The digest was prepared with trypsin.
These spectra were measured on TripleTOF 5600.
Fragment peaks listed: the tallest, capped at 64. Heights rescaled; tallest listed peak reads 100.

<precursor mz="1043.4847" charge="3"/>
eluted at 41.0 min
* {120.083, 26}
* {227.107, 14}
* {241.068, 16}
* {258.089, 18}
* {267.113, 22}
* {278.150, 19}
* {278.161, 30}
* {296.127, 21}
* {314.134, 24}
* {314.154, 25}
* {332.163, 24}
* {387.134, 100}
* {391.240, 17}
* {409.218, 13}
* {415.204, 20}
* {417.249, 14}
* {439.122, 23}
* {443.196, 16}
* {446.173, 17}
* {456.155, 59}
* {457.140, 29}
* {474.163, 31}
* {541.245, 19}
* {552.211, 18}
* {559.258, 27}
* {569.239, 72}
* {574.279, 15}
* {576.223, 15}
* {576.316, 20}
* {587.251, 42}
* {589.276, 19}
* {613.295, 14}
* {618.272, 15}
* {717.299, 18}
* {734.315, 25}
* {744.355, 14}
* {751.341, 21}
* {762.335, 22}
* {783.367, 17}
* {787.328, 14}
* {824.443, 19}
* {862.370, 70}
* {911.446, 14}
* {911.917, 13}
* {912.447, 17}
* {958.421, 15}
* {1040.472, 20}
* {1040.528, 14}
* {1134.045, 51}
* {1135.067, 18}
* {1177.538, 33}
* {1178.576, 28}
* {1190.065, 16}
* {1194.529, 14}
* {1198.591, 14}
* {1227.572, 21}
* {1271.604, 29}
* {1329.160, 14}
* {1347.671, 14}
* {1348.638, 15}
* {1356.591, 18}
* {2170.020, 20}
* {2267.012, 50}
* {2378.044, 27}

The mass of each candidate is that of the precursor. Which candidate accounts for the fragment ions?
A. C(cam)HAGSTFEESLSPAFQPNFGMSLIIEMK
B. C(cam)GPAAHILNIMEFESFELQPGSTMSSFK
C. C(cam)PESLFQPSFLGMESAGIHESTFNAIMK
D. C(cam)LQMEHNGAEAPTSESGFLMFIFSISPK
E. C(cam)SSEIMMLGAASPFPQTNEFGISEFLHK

Candidate C, C(cam)PESLFQPSFLGMESAGIHESTFNAIMK.

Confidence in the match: 99%
Annotated peaks: immonium F = 120.08 | b2+ = 258.09 | y2+ = 278.15 | internal-PES = 314.13 | b3+ = 387.13 | y3+ = 391.24 | b4-H2O+ = 456.16 | b4+ = 474.16 | b5-H2O+ = 569.24 | y5+ = 576.32 | b5+ = 587.25 | y10++ = 589.28 | b6+ = 734.32 | y14-H2O++ = 744.36 | y7+ = 824.44 | b7+ = 862.37 | y17++ = 911.92 | y9+ = 1040.53 | y21++ = 1134.05 | b22-H2O++ = 1194.53 | y23++ = 1271.60 | y12+ = 1347.67 | y20+ = 2170.02